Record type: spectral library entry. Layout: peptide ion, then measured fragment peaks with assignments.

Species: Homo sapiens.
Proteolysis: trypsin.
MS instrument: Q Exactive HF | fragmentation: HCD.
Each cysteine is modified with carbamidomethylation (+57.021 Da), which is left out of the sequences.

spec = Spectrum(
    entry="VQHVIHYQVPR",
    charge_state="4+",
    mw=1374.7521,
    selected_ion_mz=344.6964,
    ions=[(101.0714, 60, "imm Q"), (110.0715, 216, "imm H"), (112.0870, 46, "imm R-NH3"), (120.0813, 67), (129.1023, 215), (130.0867, 70), (136.0758, 314, "imm Y"), (143.1183, 44), (147.1130, 207), (155.0820, 69), (157.1335, 74), (158.0922, 104, "y1-NH3"), (171.1137, 48), (173.1279, 87), (175.1191, 524, "y1"), (185.1285, 49), (185.1646, 54), (197.1285, 65), (201.1236, 37), (221.1037, 50), (228.1345, 52, "b2"), (249.0988, 78), (255.1452, 62, "y2-NH3"), (265.1483, 56), (271.1497, 39), (271.1783, 39), (272.1725, 226, "y2"), (274.1527, 76), (279.1463, 36), (285.6624, 56), (288.2033, 316), (298.8361, 36), (300.6848, 42), (303.1445, 197), (314.6826, 231), (320.1716, 146), (323.6874, 62), (328.2033, 42), (336.2076, 50), (342.2160, 43), (359.2408, 999), (362.0290, 44), (365.1956, 39, "b3"), (371.2399, 79, "y3"), (400.2125, 94, "y6 2+"), (420.2325, 91), (420.5600, 188), (434.2420, 38), (435.2689, 56), (456.7587, 37, "y7 2+"), (458.3095, 256), (474.2459, 148), (482.2762, 52, "y4-NH3"), (499.2990, 109, "y4"), (531.2653, 107), (547.2992, 101), (557.2817, 277), (574.3581, 50), (575.2922, 322), (589.3331, 97), (590.3288, 114), (646.3671, 51), (662.3607, 116, "y5"), (674.3633, 59)]
)
Chance of being right: 0.99

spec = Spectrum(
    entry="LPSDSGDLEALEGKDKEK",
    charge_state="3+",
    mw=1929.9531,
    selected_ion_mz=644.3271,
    ions=[(136.0762, 196), (147.1131, 309, "y1"), (157.0976, 105, "internal-PS-CO"), (175.1192, 298), (183.1493, 257, "a2"), (185.0922, 179, "internal-PS"), (185.1290, 106, "internal-AL"), (199.1799, 94), (201.1237, 137), (203.0657, 135, "internal-SD"), (211.1442, 185, "b2"), (251.1509, 130), (258.1453, 105, "y2-H2O"), (286.1421, 96, "internal-GDL"), (300.1193, 93, "internal-PSD"), (303.1775, 211), (308.0733, 92), (379.1110, 93), (404.2488, 122, "y3"), (519.2762, 111, "y4"), (559.1951, 138), (600.6293, 232), (600.9561, 131), (606.6312, 999, "y17 3+"), (635.3143, 100), (672.2819, 170, "b7"), (694.8300, 117), (704.3937, 393, "y6"), (716.3672, 113, "y13 2+"), (723.4219, 120), (724.4330, 210), (725.4269, 107), (748.3613, 107), (752.3867, 114), (759.8851, 299, "y14 2+"), (779.3549, 110), (785.3685, 123, "b8"), (787.8623, 106), (794.4653, 215), (795.4705, 286), (801.3314, 110), (815.4203, 109, "y7-H2O"), (817.4013, 361, "y15 2+"), (831.4019, 95), (833.4373, 353, "y7"), (836.3834, 101), (851.9116, 131, "y16-H2O 2+"), (852.4183, 187, "y16-H2O 2+ isotope"), (860.9160, 966, "y16 2+"), (872.3631, 109), (888.3494, 96), (908.5415, 130), (909.4319, 377, "y17 2+"), (914.4185, 141, "b9"), (946.5258, 225, "y8"), (975.4792, 97), (985.4494, 140, "b10"), (997.4998, 131), (1013.4769, 104), (1017.5692, 246, "y9"), (1018.5511, 129), (1031.4814, 138), (1062.5001, 160), (1146.5959, 148, "y10")]
)
Chance of being right: 0.99

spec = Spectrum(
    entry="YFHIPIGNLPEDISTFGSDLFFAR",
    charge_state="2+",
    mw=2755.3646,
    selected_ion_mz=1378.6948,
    ions=[(204.0865, 31), (211.1437, 29, "internal-IP"), (223.1559, 64, "internal-HI-CO"), (251.1508, 79, "internal-HI"), (272.1733, 42), (382.2087, 30, "internal-PIGN"), (398.2095, 27), (426.2132, 39), (430.1852, 69, "b3-H2O"), (448.1991, 999, "b3"), (495.2970, 48, "internal-PIGNL"), (533.2892, 119, "a4"), (540.2795, 35), (561.2822, 292, "b4"), (611.3156, 34), (618.3513, 48), (653.3798, 133, "y5"), (654.3742, 39), (684.2164, 46), (836.4125, 36), (912.4664, 43, "y8"), (942.4895, 45, "b8"), (1055.5677, 77, "b9"), (1056.5563, 29), (1059.5404, 40, "y9"), (1098.5624, 65, "y20 2+"), (1154.5941, 29), (1155.6000, 44), (1160.5619, 28, "y10"), (1161.5652, 30, "y10 isotope"), (1208.5861, 33), (1223.6321, 40, "y22 2+"), (1247.6201, 74, "y11"), (1256.6368, 34), (1257.6154, 30), (1343.6421, 29, "y12-NH3"), (1346.6785, 41), (1350.6897, 49), (1351.6675, 59), (1360.6935, 218, "y12"), (1362.6624, 32), (1369.7064, 43, "prec-H2O 2+"), (1370.1860, 66, "prec-NH3 2+"), (1370.6553, 58), (1396.6932, 29, "b12"), (1475.7090, 57, "y13"), (1495.7716, 30), (1511.7681, 30), (1583.7966, 47), (1584.7635, 39), (1667.8595, 32), (1701.8206, 323, "y15"), (1703.7856, 57), (1738.9238, 30), (1814.9012, 56, "y16"), (1928.9421, 39, "y17"), (1985.9723, 84, "y18"), (2099.0364, 39, "y19"), (2178.1399, 50), (2179.0833, 74, "y20-NH3"), (2180.1152, 42), (2196.1064, 909, "y20"), (2309.2334, 45), (2310.1677, 58)]
)
Chance of being right: 0.99

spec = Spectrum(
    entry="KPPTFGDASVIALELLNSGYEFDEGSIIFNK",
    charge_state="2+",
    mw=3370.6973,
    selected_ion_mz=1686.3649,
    ions=[(261.1559, 287, "y2"), (408.2236, 582, "y3"), (521.3093, 524, "y4"), (615.2755, 235, "internal-PPTFGD"), (634.3971, 198, "y5"), (721.4227, 112, "y6"), (743.3723, 825, "b7"), (778.4485, 466, "y7"), (814.4049, 185, "b8"), (872.4137, 167), (901.4406, 131, "b9"), (907.4919, 681, "y8"), (982.5023, 118, "b10-H2O"), (985.5078, 245), (1000.5103, 579, "b10"), (1022.5109, 270, "y9"), (1056.5319, 111), (1113.5944, 826, "b11"), (1169.5853, 394, "y10"), (1184.6307, 509, "b12"), (1185.6184, 213), (1297.7167, 516, "b13"), (1298.6771, 544), (1299.6174, 182), (1408.7078, 114), (1411.7371, 107), (1426.7592, 664, "b14"), (1461.6779, 113, "y12"), (1518.7231, 339, "y13"), (1539.8484, 477, "b15"), (1605.7561, 412, "y14"), (1613.8003, 135, "y30-NH3 2+"), (1622.3101, 301, "y30 2+"), (1622.8167, 754, "y30 2+ isotope"), (1652.9301, 740, "b16"), (1668.8331, 213), (1677.3499, 320, "prec-H2O 2+"), (1677.8499, 999, "prec-NH3 2+"), (1702.8252, 118), (1719.7899, 541, "y15"), (1721.8572, 121), (1766.9752, 351, "b17"), (1767.9548, 271), (1832.8879, 353, "y16"), (1854.0050, 219, "b18"), (1911.0377, 128, "b19"), (1945.9733, 409, "y17"), (1946.9429, 372), (2057.0264, 121), (2074.1501, 210), (2075.0354, 504, "y18"), (2076.0107, 397), (2188.0964, 291, "y19"), (2203.1382, 209, "b21"), (2259.1821, 520), (2260.1326, 505), (2350.2302, 130, "b22"), (2372.2217, 323, "y21"), (2465.2368, 320, "b23"), (2559.3428, 117), (2594.2671, 163, "b24"), (2629.3528, 388, "y24"), (2851.4526, 157, "b27"), (3147.5916, 157)]
)
Chance of being right: 0.99

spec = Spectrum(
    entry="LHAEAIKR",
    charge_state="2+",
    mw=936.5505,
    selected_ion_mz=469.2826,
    ions=[(69.0708, 48), (70.0659, 520), (72.0815, 114), (74.0608, 236), (84.0451, 87, "imm E-H2O"), (84.0814, 424, "imm K-NH3"), (86.0970, 999, "imm L/I"), (87.0553, 44), (88.0397, 50), (101.0714, 96), (102.0555, 86, "imm E"), (110.0716, 321, "imm H"), (112.0873, 77, "imm R-NH3"), (129.1025, 430), (130.0865, 62), (136.0758, 144), (147.1130, 117), (166.0613, 303), (169.1331, 54), (175.1191, 451, "y1"), (180.1021, 217), (197.1022, 81), (197.1272, 56), (205.4652, 47), (208.0718, 91), (209.1044, 82), (216.0993, 51), (223.1557, 191, "a2"), (225.0986, 430), (234.1239, 221), (244.0933, 67), (251.1508, 661, "b2"), (261.1279, 66), (262.0856, 46), (303.1750, 81), (322.1892, 110, "b3"), (329.1884, 331), (356.7066, 46), (369.1877, 70), (372.2220, 42), (397.2311, 48), (405.2267, 157), (412.7409, 874, "y7 2+"), (424.2341, 54), (425.2234, 128), (431.2731, 116), (441.2577, 770), (445.2497, 94), (451.2420, 178), (451.7669, 145), (452.2628, 41), (487.3391, 97, "y4"), (506.7447, 48), (548.2645, 54), (560.3160, 90), (572.7650, 73), (614.2817, 64), (616.3774, 219, "y5"), (646.2845, 66), (657.3694, 221), (658.3819, 50), (687.4160, 877, "y6"), (712.4106, 394), (772.3998, 47)]
)
Chance of being right: 0.99

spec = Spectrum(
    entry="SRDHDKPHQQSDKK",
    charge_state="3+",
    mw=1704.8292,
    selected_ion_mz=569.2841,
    ions=[(129.1024, 910, "y1-H2O"), (129.1127, 117, "imm R"), (130.0867, 297, "y1-NH3"), (147.1127, 512, "y1"), (173.0924, 300), (175.1201, 90), (201.0864, 139), (205.4695, 272), (222.0968, 80), (226.1198, 100), (244.1377, 74, "b2"), (275.2085, 643, "y2"), (334.5555, 81), (359.1699, 224, "b3"), (484.2470, 128, "y8 2+"), (487.2353, 219, "b8 2+"), (539.2928, 89, "y9-H2O 2+"), (542.7573, 92, "b9-NH3 2+"), (548.2886, 104, "y9 2+"), (551.2726, 92, "b9 2+"), (551.7408, 154), (558.9423, 88), (563.2814, 423, "prec-H2O 3+"), (564.2725, 85), (611.2545, 514, "b5"), (612.2657, 122), (615.2882, 116, "b10 2+"), (658.7985, 97, "b11 2+"), (674.3339, 136, "y11 2+"), (693.2996, 93, "internal-PHQQSD"), (707.3147, 104, "b12-H2O 2+"), (707.8121, 211, "b12-NH3 2+"), (708.3267, 87), (710.3224, 91), (716.3216, 999, "b12 2+"), (739.3522, 368, "b6"), (740.3442, 164), (753.3373, 257), (779.8383, 82), (780.3640, 395, "b13 2+"), (789.3795, 213), (789.8699, 96), (821.3845, 142), (946.6628, 78), (967.5019, 117, "y8"), (1005.2877, 93), (1193.9207, 97)]
)
Chance of being right: 0.99